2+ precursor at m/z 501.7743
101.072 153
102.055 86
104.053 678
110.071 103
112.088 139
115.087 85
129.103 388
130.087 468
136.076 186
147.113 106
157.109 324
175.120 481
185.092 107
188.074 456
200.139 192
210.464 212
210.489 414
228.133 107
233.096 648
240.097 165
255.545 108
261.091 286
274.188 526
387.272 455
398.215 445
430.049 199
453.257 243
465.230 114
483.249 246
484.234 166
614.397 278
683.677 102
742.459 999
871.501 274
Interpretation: MEQNLIVR
Posterior probability: 99%
Modifications: none
Chemical formula: C42H75N13O13S
Mass error: +1.2 ppm
Explained intensity: 57%
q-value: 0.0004
Precursor neutral mass: 1001.534 Da
Peaks accounted for: 175.120 -> y1, 274.188 -> y2, 387.272 -> y3, 614.397 -> y5, 742.459 -> y6, 871.501 -> y7, 261.091 -> b2, 157.109 -> y1-H2O, 233.096 -> a2, 200.139 -> int(NL-CO), 228.133 -> int(NL), 101.072 -> imm. Q, 102.055 -> imm. E, 104.053 -> imm. M, 112.088 -> imm. R-NH3

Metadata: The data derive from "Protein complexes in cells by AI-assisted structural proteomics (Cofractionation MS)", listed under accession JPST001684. The sample originates from Bacillus subtilis subsp. subtilis str. 168. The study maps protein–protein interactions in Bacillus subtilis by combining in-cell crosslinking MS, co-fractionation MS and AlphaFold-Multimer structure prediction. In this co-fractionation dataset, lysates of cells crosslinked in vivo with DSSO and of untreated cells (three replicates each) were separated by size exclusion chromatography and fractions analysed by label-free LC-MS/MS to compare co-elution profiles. Sample details: strain: 168. Protease used: trypsin. Tandem mass spectra were obtained on Q Exactive.